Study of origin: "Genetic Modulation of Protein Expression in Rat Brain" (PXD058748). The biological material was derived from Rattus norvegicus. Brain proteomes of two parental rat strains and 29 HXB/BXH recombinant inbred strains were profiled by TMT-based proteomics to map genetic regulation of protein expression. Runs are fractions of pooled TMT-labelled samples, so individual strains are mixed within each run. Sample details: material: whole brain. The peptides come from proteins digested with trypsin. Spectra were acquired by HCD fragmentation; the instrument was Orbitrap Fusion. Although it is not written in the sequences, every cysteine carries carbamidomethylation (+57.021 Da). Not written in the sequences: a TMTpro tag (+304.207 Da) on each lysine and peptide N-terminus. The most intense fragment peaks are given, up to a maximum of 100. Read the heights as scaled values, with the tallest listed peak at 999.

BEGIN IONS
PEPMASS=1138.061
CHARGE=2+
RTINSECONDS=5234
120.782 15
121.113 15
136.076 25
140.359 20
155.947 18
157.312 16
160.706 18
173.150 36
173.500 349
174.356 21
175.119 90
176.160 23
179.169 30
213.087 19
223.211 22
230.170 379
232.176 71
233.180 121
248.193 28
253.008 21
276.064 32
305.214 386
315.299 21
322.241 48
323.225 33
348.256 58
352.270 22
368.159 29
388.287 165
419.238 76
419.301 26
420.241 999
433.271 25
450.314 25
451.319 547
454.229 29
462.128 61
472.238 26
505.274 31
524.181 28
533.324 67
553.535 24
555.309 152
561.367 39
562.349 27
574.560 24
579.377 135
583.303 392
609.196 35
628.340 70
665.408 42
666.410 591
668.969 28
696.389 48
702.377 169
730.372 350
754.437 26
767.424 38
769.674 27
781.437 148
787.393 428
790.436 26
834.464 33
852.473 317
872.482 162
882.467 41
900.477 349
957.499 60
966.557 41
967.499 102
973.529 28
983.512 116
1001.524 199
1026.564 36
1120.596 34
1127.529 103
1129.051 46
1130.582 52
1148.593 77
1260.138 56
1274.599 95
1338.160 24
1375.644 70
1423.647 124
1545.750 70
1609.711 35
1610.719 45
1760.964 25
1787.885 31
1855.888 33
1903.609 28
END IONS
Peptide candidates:
#1 DYFGLTFCDADSQK [99%]
Mods: only the fixed ones
Calculated mass: 2274.1124 Da
Explained intensity: 72%
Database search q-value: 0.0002
Species: Rattus norvegicus
Fragment annotation: y1 at 451.32 | y2 at 579.38 | y3 at 666.41 | y4 at 781.44 | y5 at 852.47 | y6 at 967.50 | y7 at 1127.53 | y8 at 1274.60 | y9 at 1375.64 | y11 at 1545.75 | y13 at 1855.89 | b1 at 420.24 | b2 at 583.30 | b3 at 730.37 | b4 at 787.39 | b5 at 900.48 | b6 at 1001.52 | b7 at 1148.59 | b9 at 1423.65 | b11 at 1609.71 | y2-H2O at 561.37 | y2-NH3 at 562.35 | y5-H2O at 834.46 | b5-H2O at 882.47 | b6-H2O at 983.51 | b7-H2O at 1130.58 | a2 at 555.31 | a3 at 702.38 | a5 at 872.48 | a6 at 973.53 | a7 at 1120.60 | prec-H2O^2 at 1129.05 | int CD at 276.06 | int YFG at 368.16 | int CDAD at 462.13 | int TFCD at 524.18 | Imm-Y at 136.08 | tag ion at 305.21 | b11 M+1 at 1610.72